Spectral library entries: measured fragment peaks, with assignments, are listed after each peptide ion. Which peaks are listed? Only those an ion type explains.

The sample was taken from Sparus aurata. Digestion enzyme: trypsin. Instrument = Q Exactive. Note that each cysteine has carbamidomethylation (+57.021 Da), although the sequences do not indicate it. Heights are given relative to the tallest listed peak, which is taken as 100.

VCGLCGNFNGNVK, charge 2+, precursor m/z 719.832
120.081 (18) immonium F | 129.102 (88) y1-H2O | 130.086 (19) y1-NH3 | 133.043 (39) immonium C(cam) | 147.113 (51) y1 | 232.111 (25) a2 | 260.106 (77) b2 | 317.127 (100) b3 | 331.143 (64) int(CGL) | 332.103 (12) int(CGN)
402.216 (26) a4 | 417.245 (43) y4 | 430.211 (18) b4 | 491.173 (14) int(CGLC) | 505.226 (12) y9++ | 531.287 (24) y5 | 670.293 (13) y12++ | 678.356 (34) y6 | 792.397 (26) y7 | 832.390 (13) y8-NH3
849.417 (90) y8 | 992.425 (23) y9-NH3 | 1009.448 (95) y9 | 1122.533 (13) y10 | 1162.526 (13) y11-NH3 | 1179.552 (79) y11
ID confidence: 99%

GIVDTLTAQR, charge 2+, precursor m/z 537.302
86.097 (85) immonium L/I | 143.117 (100) a2 | 171.112 (36) b2 | 175.118 (17) y1 | 187.107 (9) int(VD-CO) | 215.102 (9) int(VD) | 316.148 (12) int(VDT) | 374.212 (11) y3 | 475.261 (31) y4 | 588.344 (20) y5
689.390 (31) y6 | 804.420 (35) y7
ID confidence: 99%

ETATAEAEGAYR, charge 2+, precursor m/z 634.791
101.071 (36) int(GA-CO) | 102.055 (20) a1 | 129.066 (15) int(GA) | 136.076 (45) immonium Y | 145.097 (45) int(TA-CO) | 155.081 (34) int(TA-H2O) | 173.092 (66) int(TA) | 175.118 (28) y1 | 201.087 (52) int(AE) | 203.102 (27) a2
213.087 (42) b2-H2O | 231.097 (44) b2 | 258.109 (11) int(AEG) | 284.124 (42) b3-H2O | 385.171 (30) b4-H2O | 409.217 (10) y3 | 466.241 (58) y4 | 510.739 (10) y10-H2O++ | 595.283 (38) y5 | 666.318 (100) y6
795.362 (81) y7 | 866.397 (76) y8 | 967.446 (37) y9 | 1038.484 (30) y10
ID confidence: 99%

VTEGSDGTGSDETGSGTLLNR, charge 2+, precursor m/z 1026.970
175.119 (32) y1 | 183.113 (50) b2-H2O | 201.123 (53) b2 | 289.161 (99) y2 | 312.154 (42) b3-H2O | 402.244 (56) y3 | 515.329 (64) y4 | 589.243 (37) b6 | 673.398 (89) y6 | 760.430 (66) y7
817.450 (100) y8 | 1579.711 (78) y16 | 1666.756 (36) y17
ID confidence: 99%

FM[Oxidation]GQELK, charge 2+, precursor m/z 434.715
84.045 (13) immonium E-H2O | 84.081 (29) immonium K-NH3 | 86.097 (94) immonium L/I | 101.071 (6) immonium Q | 101.107 (3) immonium K | 102.055 (8) immonium E | 120.080 (100) immonium F | 129.102 (40) y1-H2O | 130.086 (17) y1-NH3 | 147.112 (28) y1
186.086 (7) int(GQ) | 231.112 (10) b2-CH4SO | 260.196 (13) y2 | 295.110 (5) b2 | 315.128 (10) int(GQE) | 371.225 (2) y3-H2O | 389.236 (3) y3 | 402.714 (8) precursor-CH4SO++ | 462.163 (2) int(M[Oxidation]GQE) | 545.232 (2) b5-CH4SO
574.316 (21) y5 | 657.353 (8) y6-CH4SO | 721.351 (7) y6
ID confidence: 99%